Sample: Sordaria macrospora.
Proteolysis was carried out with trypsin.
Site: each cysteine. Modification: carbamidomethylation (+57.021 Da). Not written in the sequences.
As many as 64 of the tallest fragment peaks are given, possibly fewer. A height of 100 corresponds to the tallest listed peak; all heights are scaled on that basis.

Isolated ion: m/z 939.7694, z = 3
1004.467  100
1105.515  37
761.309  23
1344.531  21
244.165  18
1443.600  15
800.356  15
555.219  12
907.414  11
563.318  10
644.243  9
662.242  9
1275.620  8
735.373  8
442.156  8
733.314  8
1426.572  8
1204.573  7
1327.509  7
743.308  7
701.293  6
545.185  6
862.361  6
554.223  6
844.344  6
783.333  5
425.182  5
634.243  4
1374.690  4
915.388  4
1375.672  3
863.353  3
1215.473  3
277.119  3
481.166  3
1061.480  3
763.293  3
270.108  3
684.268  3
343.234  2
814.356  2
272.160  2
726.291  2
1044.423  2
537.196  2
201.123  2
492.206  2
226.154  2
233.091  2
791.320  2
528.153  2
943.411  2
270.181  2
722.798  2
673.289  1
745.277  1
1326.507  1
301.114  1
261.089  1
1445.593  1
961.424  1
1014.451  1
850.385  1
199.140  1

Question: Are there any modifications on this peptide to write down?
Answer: None to report.

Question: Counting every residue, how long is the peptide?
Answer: 26 residues in total.

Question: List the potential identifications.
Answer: YNFEFVDENGEVVAVTPGDGDGYVPK
Assignment confidence: 99%
Competing matches: none in contention

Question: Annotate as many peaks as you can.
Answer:
201.123	int VT
226.154	y2-18
244.165	y2
261.089	b2-17
270.108	int PGD
270.181	int VVA
272.160	int AVT
277.119	int FE
301.114	int ENG
343.234	y3
425.182	b3
442.156	int PGDGD
537.196	b4-17
554.223	b4
563.318	y5
684.268	b5-17
701.293	b5
735.373	y7
783.333	b6-17
800.356	b6
850.385	y8
907.414	y9
915.388	b7
1004.467	y10
1044.423	b8
1105.515	y11
1204.573	y12
1275.620	y13
1327.509	b11-17
1344.531	b11
1374.690	y14
1426.572	b12-17
1443.600	b12

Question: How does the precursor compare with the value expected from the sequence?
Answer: Theory gives m/z 939.7678; the error is then +1.6 ppm.

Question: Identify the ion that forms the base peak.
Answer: Ion: y10. m/z: 1004.467. Corresponds to the last 10 residues (PGDGDGYVPK), charge 1+.